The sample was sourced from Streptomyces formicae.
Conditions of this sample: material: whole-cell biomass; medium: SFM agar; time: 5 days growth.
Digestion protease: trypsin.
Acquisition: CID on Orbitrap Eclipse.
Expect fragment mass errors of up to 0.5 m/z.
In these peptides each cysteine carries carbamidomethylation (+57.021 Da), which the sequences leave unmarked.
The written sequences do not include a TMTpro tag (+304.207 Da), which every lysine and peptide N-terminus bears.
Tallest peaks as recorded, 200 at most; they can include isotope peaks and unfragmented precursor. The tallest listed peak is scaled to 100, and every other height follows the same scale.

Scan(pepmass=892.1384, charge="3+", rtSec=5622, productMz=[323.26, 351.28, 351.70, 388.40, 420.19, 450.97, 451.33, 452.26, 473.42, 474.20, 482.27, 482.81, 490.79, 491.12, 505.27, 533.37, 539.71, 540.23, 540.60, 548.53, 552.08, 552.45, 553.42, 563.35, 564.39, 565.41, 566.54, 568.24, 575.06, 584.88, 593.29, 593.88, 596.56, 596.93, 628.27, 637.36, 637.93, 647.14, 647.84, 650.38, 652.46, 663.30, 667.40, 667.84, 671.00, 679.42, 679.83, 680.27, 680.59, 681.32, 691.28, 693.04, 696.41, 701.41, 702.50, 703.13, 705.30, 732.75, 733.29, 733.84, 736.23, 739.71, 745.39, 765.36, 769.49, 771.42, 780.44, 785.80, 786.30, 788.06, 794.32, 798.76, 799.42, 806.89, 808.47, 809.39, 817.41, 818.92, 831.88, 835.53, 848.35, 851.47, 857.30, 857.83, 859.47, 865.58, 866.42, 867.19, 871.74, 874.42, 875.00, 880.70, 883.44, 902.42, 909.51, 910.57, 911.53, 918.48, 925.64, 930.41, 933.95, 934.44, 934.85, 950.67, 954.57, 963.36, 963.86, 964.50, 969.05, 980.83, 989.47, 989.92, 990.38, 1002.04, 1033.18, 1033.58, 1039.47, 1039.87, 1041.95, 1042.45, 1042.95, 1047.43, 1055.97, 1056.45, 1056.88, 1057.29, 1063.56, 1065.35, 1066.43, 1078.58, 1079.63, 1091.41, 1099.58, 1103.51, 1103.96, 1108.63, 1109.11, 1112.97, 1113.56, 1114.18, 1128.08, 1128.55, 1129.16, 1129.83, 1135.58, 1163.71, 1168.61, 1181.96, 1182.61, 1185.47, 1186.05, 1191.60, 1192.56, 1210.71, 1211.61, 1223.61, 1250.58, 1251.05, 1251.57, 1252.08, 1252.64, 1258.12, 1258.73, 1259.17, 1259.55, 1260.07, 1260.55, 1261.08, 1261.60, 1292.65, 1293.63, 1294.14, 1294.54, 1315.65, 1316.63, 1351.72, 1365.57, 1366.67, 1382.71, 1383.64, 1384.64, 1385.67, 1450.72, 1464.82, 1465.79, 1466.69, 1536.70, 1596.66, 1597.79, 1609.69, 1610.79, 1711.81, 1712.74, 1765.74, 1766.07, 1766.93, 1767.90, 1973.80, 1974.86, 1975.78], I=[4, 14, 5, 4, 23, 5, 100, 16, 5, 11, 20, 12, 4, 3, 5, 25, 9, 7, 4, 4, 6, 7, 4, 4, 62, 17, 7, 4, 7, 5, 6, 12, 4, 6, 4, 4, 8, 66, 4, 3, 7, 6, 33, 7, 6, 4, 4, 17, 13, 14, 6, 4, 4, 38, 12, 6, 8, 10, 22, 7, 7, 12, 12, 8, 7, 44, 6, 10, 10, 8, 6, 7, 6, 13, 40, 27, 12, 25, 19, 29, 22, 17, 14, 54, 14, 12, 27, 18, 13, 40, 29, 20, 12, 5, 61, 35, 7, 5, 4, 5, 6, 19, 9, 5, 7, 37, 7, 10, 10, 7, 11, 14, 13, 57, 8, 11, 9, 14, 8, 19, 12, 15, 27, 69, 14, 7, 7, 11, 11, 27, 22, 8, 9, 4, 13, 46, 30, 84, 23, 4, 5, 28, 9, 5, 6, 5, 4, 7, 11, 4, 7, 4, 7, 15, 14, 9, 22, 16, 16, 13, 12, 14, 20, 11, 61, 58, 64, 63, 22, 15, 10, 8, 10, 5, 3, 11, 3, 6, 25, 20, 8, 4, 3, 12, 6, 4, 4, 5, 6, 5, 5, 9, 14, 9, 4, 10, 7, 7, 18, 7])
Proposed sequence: DLFQTPGFGDTIDFDHIK
Probability: 0.99
PTMs: only the fixed ones
Molecular formula: C111[13C]14H186N24[15N]4O36
Calculated mass: 2673.3936 Da
Error: -0.1 ppm
Share of listed intensity explained: 35%
Bond coverage: 13 of 17
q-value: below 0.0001
Source protein: Glutathione S-transferase domain protein (KY5_7804c, A0A291QMN9)
Location: 265-282
Order not fixed by the main ion series: F3-Q4, P6-G7, G9-D10, F14-D15
Ions assigned: 351.28 y3++ | 420.19 b1 | 451.33 y1 | 452.26 y1 13C | 482.27 y5++ | 505.27 a2 | 533.37 b2 | 564.39 y2 | 565.41 y2 13C | 647.14 y8++ | 652.46 a3 | 701.41 y3 | 702.50 y3 13C | 806.89 y11++ | 808.47 b4 | 809.39 b4 13C | 874.42 y13-H2O++ | 883.44 y13++ | 909.51 b5 | 910.57 b5 13C | 934.44 y14++ | 963.36 y5 | 1056.45 b16++ | 1063.56 b7 | 1078.58 y6 | 1079.63 y6 13C | 1112.97 b17++ | 1128.55 y17++ | 1182.61 a8 | 1191.60 y7 | 1210.71 b8 | 1211.61 b8 13C | 1292.65 y8 | 1293.63 y8 13C | 1382.71 b10 | 1383.64 b10 13C | 1464.82 y10 | 1711.81 b13